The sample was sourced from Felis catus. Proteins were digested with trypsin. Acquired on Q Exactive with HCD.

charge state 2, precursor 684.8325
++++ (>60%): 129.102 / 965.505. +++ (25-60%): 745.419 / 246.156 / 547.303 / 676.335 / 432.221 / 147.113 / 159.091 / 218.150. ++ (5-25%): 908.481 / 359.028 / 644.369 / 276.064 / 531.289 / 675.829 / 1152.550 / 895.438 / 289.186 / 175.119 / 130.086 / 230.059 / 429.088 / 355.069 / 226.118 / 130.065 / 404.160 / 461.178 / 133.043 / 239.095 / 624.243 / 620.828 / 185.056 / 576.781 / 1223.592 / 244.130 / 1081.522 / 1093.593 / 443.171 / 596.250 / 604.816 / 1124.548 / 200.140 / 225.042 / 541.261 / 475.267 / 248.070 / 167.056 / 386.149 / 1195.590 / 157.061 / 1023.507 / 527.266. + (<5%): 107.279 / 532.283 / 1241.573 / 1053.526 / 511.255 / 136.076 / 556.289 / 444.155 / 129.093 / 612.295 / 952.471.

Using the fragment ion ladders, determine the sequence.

The precursor is at m/z 684.8325, its charge is 2+, and its neutral mass is 1367.650 Da.

Starting from water plus a proton (19.018), the y series reads from the C-terminus:
y1 175.119: +156.101 = R
y2 246.156: +71.037 = A
y 432.221: +186.065 = a gap consistent with W, or A + D, or E + G
y 531.289: +99.068 = V
y 644.369: +113.080 = L/I
y 745.419: +101.050 = T
y 908.481: +163.062 = Y
y 965.505: +57.024 = G
y 1093.593: +128.088 = K
MH+ exceeds the last y ion by 275.06, corresponding to a gap consistent with C(+57.02) + D

b fragments, read from the N-terminus, starting with one proton (1.007):
b2 276.064: +275.057 = a gap consistent with C(+57.02) + D
b3 404.160: +128.096 = K
b4 461.178: +57.018 = G
b5 624.243: +163.065 = Y

Combined: {275.057}KGYTLV{186.065}AR. These steps give only the mass of each gap. Any L could be I.

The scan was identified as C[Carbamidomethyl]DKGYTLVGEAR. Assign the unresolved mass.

C[Carbamidomethyl]D weighs 275.058, for the gap of 275.057.
GE weighs 186.064, for the gap of 186.065.
The whole peptide comes to 1367.650 Da, against 1367.650 measured.

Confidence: high, 99%
Fragment ions:
mz,ion
965.505,y9
745.419,y7
246.156,y2
547.303,y10++
432.221,y4
908.481,y8
644.369,y6
276.064,b2
531.289,y5
675.829,prec-H2O++
175.119,y1
404.160,b3
461.178,b4
133.043,a1
624.243,b5
244.130,internal DK
1093.593,y10
443.171,b4-H2O
596.250,a5
604.816,y11++
248.070,a2
386.149,b3-H2O
136.076,imm(Y)
444.155,b4-NH3